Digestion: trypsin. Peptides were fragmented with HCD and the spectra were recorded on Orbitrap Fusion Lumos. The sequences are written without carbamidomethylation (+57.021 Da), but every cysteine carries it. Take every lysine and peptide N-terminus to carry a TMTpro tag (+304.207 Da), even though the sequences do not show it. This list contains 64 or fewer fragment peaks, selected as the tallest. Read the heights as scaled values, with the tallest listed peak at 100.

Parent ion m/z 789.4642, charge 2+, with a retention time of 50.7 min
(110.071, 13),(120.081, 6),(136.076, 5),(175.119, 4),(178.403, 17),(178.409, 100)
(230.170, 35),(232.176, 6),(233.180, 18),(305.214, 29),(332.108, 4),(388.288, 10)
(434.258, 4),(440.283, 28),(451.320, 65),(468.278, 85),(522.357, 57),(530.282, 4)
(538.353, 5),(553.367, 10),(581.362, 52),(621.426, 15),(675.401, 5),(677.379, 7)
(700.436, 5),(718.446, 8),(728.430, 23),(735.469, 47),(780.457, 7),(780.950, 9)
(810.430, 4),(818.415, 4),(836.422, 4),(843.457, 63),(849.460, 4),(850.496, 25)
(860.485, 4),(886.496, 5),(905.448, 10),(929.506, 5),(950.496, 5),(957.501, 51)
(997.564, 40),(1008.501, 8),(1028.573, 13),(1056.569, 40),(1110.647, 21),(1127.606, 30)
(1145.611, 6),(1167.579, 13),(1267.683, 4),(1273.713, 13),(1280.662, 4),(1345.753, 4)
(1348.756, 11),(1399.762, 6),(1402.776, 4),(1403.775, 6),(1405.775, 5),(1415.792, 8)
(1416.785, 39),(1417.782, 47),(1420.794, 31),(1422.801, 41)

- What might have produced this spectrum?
  YIFDNVAK [confident, 99%]

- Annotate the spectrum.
  imm(F) at 120.081, imm(Y) at 136.076, whole tag at 305.214, a1 at 440.283, y1 at 451.320, b1 at 468.278, y2 at 522.357, a2 at 553.367, b2 at 581.362, y3 at 621.426, a3 at 700.436, y4-NH3 at 718.446, b3 at 728.430, y4 at 735.469, parent-H2O²⁺ at 780.457, parent-NH3²⁺ at 780.950, b4 at 843.457, y5 at 850.496, a5 at 929.506, b5 at 957.501, y6 at 997.564, a6 at 1028.573, b6 at 1056.569, y7 at 1110.647, b7 at 1127.606

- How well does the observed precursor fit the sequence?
  Error in ppm: +1.8 (calculated m/z 789.4628).

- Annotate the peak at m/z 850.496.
  The m/z 850.496 peak is y5, meaning the last 5 residues (DNVAK), charge 1+.

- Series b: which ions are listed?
  b1, b2, b3, b4, b5, b6 and b7.

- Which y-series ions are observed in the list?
  y1, y2, y3, y4, y5, y6 and y7.